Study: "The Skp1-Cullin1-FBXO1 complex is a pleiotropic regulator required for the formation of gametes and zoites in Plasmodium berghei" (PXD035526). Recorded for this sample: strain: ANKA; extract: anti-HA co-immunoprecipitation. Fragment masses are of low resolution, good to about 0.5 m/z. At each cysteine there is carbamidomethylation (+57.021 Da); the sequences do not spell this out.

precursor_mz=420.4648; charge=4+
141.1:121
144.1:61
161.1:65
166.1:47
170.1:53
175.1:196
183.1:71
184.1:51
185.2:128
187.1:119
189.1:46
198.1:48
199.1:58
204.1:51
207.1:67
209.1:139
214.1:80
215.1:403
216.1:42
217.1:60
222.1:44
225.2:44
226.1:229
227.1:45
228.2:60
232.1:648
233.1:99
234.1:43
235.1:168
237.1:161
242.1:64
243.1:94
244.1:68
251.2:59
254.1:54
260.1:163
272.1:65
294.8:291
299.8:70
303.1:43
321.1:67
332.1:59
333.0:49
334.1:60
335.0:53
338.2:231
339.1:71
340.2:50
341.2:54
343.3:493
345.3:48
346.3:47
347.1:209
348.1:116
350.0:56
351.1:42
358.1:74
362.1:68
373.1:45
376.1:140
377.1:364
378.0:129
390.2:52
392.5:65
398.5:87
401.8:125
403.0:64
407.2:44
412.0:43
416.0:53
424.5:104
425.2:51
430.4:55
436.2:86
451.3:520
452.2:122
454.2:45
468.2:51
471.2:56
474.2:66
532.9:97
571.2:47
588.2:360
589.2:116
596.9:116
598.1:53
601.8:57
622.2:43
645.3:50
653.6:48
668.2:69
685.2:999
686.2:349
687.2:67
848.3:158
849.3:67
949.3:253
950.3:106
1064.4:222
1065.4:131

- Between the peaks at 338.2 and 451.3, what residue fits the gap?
  Between the peaks lies a gap of 113.1, matching leucine or isoleucine (L/I), for which the residue mass is 113.1.

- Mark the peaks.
  175.1 = y1 +R | 338.2 = y2 +Y | 451.3 = y3 +L | 226.1 = y3(2+) | 588.2 = y4 +H | 294.8 = y4(2+) | 685.2 = y5 +P | 343.3 = y5(2+) | 848.3 = y6 +Y | 424.5 = y6(2+) | 949.3 = y7 +T | 1064.4 = y8 +D | 532.9 = y8(2+) | 596.9 = y9(2+) +K | 436.2 = y10(3+) +N | 260.1 = b2 +CV | 373.1 = b3 +I | 187.1 = b3(2+) | 232.1 = a2 | 452.2 = y3 13C | 589.2 = y4 13C | 686.2 = y5 13C | 849.3 = y6 13C | 950.3 = y7 13C | 1065.4 = y8 13C

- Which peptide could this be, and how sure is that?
  CVINKDTYPHLYR
Probability: 99%

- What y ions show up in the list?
  y1, y2, y3, y4, y5, y6, y7, y8, y9 and y10.

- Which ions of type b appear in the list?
  b2 and b3.